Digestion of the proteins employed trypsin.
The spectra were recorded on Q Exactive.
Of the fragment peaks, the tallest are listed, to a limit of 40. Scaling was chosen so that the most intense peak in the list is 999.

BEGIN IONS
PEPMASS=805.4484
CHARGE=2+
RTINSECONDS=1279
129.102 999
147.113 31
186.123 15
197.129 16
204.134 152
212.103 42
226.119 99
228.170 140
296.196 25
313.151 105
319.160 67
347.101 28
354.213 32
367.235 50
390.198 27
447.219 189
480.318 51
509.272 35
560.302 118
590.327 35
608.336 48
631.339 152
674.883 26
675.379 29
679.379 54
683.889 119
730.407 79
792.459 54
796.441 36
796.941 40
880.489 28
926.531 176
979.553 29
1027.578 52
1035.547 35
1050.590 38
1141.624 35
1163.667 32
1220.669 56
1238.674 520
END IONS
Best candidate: GSVKPNTPVVAIGADGK, firm, 99%
Modified residues: none
Precursor error: -0.8 ppm
Backbone bonds with an ion: 13 of 16
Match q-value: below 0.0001
Residues the ladder does not order: G1-V3, P8-V9
What each peak is: 147.113 is y1+, 204.134 is y2+, 319.160 is y3+, 390.198 is y4+, 447.219 is y5+, 560.302 is y6+, 631.339 is y7+, 730.407 is y8+, 926.531 is y10+, 1027.578 is y11+, 1141.624 is y12+, 1238.674 is y13+, 683.889 is y14++, 880.489 is b9+, 979.553 is b10+, 1050.590 is b11+, 1163.667 is b12+, 129.102 is y1-H2O+, 186.123 is y2-H2O+, 1220.669 is y13-H2O+, 674.883 is y14-H2O++, 675.379 is y14-NH3++, 226.119 is b3-H2O+, 354.213 is b4-H2O+, 796.441 is parent-H2O++, 796.941 is parent-NH3++, 197.129 is int. PV, 212.103 is int. PN, 228.170 is int. VK, 296.196 is int. PVV, 313.151 is int. PNT, 367.235 is int. PVVA, 480.318 is int. PVVAI, 509.272 is int. PNTPV, 608.336 is int. PNTPVV